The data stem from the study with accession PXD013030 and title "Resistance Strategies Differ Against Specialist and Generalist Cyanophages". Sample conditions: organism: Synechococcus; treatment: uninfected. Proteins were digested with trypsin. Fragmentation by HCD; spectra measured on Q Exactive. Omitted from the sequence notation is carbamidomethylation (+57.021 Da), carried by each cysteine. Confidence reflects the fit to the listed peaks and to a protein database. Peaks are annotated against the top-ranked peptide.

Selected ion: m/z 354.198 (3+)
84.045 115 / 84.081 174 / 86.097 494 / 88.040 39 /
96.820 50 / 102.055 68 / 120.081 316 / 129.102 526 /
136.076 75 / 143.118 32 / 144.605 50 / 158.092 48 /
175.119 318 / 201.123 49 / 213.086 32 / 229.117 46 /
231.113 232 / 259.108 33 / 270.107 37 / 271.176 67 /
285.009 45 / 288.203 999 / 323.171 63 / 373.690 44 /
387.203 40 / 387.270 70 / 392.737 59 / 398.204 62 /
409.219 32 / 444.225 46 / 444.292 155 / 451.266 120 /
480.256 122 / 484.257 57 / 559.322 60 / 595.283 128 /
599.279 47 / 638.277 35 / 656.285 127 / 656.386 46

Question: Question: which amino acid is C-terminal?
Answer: That is arginine (R).

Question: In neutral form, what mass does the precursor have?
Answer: The value is 1059.572 Da, the product of (m/z − 1.00728) and 3.

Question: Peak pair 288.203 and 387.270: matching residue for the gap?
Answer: That is a gap of 99.067, so it matches valine (V) (residue mass 99.068).

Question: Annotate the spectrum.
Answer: 175.119 [y1], 288.203 [y2], 144.605 [y2++], 387.270 [y3], 444.292 [y4], 559.322 [y5], 392.737 [y7++], 158.092 [y1-NH3], 271.176 [y2-NH3], 259.108 [b2-H2O], 387.203 [b3-H2O], 484.257 [b4-H2O], 599.279 [b5-H2O], 102.055 [a1], 213.086 [int PD], 270.107 [int PDG], 398.204 [int KPDG], 84.045 [imm. E-H2O], 84.081 [imm. K-NH3], 86.097 [imm. L/I], 88.040 [imm. D], 120.081 [imm. F]

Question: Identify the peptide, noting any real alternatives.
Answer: EFKPDGVLR
Confidence: very strong, 99%

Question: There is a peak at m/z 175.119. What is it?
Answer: Ion: y1. m/z: 175.119. Corresponds to the last residue (R), charge 1+.

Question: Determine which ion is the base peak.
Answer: m/z 288.203 corresponds to y2, i.e. the last 2 residues (LR), charge 1+.